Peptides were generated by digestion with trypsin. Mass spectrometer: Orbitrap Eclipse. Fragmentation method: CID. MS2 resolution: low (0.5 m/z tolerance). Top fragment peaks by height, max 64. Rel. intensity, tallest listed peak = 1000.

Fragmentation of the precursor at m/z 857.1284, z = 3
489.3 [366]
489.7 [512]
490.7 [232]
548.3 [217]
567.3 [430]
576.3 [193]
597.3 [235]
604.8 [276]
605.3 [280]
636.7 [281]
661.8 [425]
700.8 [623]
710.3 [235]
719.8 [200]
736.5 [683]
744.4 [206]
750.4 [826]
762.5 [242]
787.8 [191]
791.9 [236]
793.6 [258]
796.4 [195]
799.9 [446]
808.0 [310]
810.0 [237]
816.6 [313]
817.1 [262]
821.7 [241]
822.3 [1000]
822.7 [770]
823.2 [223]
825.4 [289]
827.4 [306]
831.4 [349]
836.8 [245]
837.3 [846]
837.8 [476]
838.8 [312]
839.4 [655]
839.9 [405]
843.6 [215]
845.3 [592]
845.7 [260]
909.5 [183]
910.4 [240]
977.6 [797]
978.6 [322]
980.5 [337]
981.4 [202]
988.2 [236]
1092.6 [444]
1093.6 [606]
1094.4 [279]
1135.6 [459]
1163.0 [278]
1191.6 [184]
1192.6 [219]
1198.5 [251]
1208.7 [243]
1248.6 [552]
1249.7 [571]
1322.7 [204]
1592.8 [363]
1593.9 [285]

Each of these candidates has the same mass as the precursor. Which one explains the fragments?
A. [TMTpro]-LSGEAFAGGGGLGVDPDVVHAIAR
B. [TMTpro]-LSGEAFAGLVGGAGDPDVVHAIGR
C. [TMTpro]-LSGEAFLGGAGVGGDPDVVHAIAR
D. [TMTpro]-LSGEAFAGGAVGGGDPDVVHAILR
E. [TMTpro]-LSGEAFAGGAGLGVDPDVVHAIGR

Answer: A
b and y ions matched in the spectrum: 16 for A, 8 for B, 10 for C, 9 for D and 6 for E.

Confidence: near certain
Matched peaks: 977.6 is y9; 845.3 is b16++; 1248.6 is y12; 1092.6 is y10; 567.3 is y5; 661.8 is b12++; 489.3 is y9++; 1592.8 is b15; 831.4 is y18++; 980.5 is b7; 978.6 is y9 isotope; 1593.9 is b15 isotope; 1163.0 is b22++; 604.8 is b11++; 1198.5 is b23++; 1208.7 is b11; 762.5 is b5; 710.3 is y14++; 744.4 is b5-H2O; 981.4 is b7 isotope; 576.3 is b10++; 787.8 is b15-H2O++; 1191.6 is y11; 909.5 is b6